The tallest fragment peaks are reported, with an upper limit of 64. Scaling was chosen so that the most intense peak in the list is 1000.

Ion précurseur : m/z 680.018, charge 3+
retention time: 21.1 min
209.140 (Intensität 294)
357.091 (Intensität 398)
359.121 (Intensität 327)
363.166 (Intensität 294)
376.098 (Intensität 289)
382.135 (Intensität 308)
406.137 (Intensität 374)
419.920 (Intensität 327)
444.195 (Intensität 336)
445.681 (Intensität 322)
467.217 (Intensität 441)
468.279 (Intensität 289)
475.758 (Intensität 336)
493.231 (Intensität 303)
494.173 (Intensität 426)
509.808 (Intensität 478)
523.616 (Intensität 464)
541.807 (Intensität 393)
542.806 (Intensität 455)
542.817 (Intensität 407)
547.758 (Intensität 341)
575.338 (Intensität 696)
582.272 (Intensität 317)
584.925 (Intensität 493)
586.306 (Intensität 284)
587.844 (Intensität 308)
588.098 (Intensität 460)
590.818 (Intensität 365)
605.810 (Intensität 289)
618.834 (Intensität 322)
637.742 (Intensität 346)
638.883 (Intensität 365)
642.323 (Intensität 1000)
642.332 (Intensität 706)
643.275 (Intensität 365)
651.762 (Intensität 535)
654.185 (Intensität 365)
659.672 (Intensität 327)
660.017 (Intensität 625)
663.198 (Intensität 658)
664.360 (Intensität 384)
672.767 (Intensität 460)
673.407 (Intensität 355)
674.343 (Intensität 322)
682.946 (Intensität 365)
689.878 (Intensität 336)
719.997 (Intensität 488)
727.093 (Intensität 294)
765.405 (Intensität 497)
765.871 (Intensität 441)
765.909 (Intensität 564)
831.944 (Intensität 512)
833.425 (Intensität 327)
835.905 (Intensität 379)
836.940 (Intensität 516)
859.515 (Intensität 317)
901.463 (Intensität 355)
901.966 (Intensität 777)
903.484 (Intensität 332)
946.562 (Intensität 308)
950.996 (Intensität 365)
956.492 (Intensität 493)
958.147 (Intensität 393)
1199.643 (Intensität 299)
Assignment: HVELNFTDHSGKINGTRL
Match probability: 90%
Modified residues: none; Molecular formula: C88H140N28O28; Calculated monoisotopic mass: 2037.0392 Da; Intensity explained: 9%; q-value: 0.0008; From protein: Sodium-coupled monocarboxylate transporter 1 (Slc5a8, Q8BYF6); Residues: 594-611; Protein's organism: Mus musculus; Precursor neutral mass: 2037.032 Da
Fragment matches: {"y15^2": 836.940, "y10^2": 541.807, "y17^2": 950.996, "y16^2": 901.463, "precursor-NH3^3": 674.343, "a2": 209.140}

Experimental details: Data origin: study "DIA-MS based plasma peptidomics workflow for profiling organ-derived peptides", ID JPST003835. Organism of origin: Mus musculus. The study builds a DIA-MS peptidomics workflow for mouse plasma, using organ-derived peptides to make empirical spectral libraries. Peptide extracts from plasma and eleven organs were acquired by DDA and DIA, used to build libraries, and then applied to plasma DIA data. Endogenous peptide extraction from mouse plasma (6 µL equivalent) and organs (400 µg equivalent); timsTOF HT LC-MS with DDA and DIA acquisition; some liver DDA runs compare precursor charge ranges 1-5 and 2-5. Experimental condition: material: kidney; extract: endogenous peptide extract. Keep in mind that nobody digested this sample with a protease before measuring it. Run on timsTOF HT.